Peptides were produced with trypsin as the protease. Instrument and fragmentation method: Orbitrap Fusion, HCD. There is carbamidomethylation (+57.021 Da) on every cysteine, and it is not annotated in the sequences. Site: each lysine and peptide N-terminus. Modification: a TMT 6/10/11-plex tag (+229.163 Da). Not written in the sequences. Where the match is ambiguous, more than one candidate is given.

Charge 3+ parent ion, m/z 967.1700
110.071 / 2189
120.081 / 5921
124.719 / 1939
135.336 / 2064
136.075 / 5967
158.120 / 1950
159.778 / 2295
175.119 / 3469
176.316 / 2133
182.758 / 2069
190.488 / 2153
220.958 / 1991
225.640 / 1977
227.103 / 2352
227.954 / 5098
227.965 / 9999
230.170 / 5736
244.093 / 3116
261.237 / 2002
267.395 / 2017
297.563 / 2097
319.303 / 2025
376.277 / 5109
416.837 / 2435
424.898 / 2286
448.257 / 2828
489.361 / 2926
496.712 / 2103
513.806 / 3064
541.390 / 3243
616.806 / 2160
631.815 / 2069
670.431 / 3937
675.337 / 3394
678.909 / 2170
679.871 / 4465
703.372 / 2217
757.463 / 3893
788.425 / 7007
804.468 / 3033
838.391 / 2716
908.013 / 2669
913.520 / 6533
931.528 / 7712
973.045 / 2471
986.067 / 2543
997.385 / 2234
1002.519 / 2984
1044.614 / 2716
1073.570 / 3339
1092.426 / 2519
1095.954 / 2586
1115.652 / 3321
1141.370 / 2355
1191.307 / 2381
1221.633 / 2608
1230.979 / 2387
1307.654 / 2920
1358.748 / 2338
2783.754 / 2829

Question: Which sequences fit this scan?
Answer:
#1 VVIESSSIANEYASFAVDLGSEINR [secure, 99%]

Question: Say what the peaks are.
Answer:
ion	m/z
y1	175.119
y6	675.337
y7	788.425
y9	1002.519
y10	1073.570
y12	1307.654
b3	541.390
b4	670.431
b5	757.463
b7	931.528
b8	1044.614
b9	1115.652
b11	1358.748
b7-H2O	913.520
imm(F)	120.081
imm(Y)	136.075
intact tag	230.170